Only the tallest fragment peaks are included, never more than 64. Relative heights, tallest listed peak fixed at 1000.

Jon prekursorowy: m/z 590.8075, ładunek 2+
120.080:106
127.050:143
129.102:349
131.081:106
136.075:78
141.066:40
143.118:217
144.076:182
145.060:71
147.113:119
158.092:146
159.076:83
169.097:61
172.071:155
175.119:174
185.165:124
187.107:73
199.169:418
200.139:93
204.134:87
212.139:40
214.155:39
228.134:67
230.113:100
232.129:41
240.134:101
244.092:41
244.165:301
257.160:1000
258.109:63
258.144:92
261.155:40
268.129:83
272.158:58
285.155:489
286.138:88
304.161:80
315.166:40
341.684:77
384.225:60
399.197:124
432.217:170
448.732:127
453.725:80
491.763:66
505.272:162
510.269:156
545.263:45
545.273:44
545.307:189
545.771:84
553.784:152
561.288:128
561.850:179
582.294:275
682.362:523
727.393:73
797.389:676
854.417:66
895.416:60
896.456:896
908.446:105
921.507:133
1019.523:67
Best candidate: (cam)-NLVDHLQER (85%)
Modified residues: carbamidomethylation on the N-terminus | Elemental formula: C49H81N17O17 | Monoisotopic mass: 1179.5996 Da | Explained intensity: 56% | Bond coverage: 8 of 8 | Order not fixed by the main ion series: none
Ions assigned:
120.080:106 ?
127.050:143 ?
129.102:349 ?
131.081:106 ?
136.075:78 ?
141.066:40 ?
143.118:217 ?
144.076:182 a1
145.060:71 ?
147.113:119 ?
158.092:146 y1-17
159.076:83 ?
169.097:61 ?
172.071:155 b1
175.119:174 y1
185.165:124 ?
187.107:73 ?
199.169:418 ?
200.139:93 ?
204.134:87 ?
212.139:40 ?
214.155:39 ?
228.134:67 ?
230.113:100 int QE-28
232.129:41 ?
240.134:101 ?
244.092:41 ?
244.165:301 ?
257.160:1000 a2
258.109:63 int QE
258.144:92 ?
261.155:40 ?
268.129:83 b2-17
272.158:58 ?
285.155:489 b2
286.138:88 ?
304.161:80 y2
315.166:40 ?
341.684:77 y5^2
384.225:60 b3
399.197:124 y6^2
432.217:170 y3
448.732:127 y7^2
453.725:80 ?
491.763:66 ?
505.272:162 y8^2
510.269:156 ?
545.263:45 ?
545.273:44 ?
545.307:189 y4
545.771:84 ?
553.784:152 ?
561.288:128 ?
561.850:179 ?
582.294:275 precursor-17^2
682.362:523 y5
727.393:73 ?
797.389:676 y6
854.417:66 ?
895.416:60 ?
896.456:896 y7
908.446:105 ?
921.507:133 ?
1019.523:67 ?

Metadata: The sample originates from Triticum aestivum. Sample conditions: material: leaf. Enzymatic digestion was performed using trypsin. Tandem mass spectra were obtained on Orbitrap Fusion.